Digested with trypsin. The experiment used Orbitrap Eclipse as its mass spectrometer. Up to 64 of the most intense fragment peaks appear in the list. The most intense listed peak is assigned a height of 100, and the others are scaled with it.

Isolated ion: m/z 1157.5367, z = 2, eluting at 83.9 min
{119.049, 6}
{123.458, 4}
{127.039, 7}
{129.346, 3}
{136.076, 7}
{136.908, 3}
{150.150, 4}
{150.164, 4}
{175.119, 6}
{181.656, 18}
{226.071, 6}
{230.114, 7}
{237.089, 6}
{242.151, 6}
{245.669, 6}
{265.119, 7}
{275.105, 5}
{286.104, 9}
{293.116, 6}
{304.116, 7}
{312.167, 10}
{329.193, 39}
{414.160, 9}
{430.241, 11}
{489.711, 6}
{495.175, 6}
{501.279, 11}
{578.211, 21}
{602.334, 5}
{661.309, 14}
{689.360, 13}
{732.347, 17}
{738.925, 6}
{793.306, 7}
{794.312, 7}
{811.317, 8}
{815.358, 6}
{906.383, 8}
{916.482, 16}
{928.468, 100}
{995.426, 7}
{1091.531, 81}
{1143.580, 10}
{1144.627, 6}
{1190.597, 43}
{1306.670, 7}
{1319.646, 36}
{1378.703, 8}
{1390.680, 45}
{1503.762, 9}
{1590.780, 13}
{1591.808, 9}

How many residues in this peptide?
Peptide length = 21 residues.

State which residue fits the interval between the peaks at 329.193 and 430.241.
The separation is 101.048, consistent with threonine (T) at residue mass 101.048.

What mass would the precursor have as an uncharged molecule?
Neutral mass: 2313.059 Da; formula: (m/z − 1.00728) × 2.

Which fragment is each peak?
175.12 → y1
329.19 → y3
430.24 → y4
501.28 → y5
661.31 → y6
732.35 → y7
928.47 → y9
1091.53 → y10
1190.60 → y11
1319.65 → y12
1390.68 → y13
1503.76 → y14
293.12 → b2
495.18 → b4
811.32 → b7
995.43 → b9
312.17 → y3-NH3
275.11 → b2-H2O
578.21 → b5-H2O
793.31 → b7-H2O
906.38 → b8-H2O
265.12 → a2
230.11 → TQ internal
286.10 → SDT-H2O internal
304.12 → SDT internal
136.08 → imm. Y

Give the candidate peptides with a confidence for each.
  EYSDTQSLAEVYPVAC(cam)ATPGR - 99%

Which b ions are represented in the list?
b2, b4, b7 and b9.

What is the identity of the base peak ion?
The ion at m/z 928.468 is y9, corresponding to the last 9 residues (PVACATPGR), charge 1+.

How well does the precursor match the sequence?
Against the calculated m/z of 1157.5364, the error is +0.2 ppm.

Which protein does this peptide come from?
SnoaL-like domain-containing protein (Rv0141c, P96818), residues 115 to 135.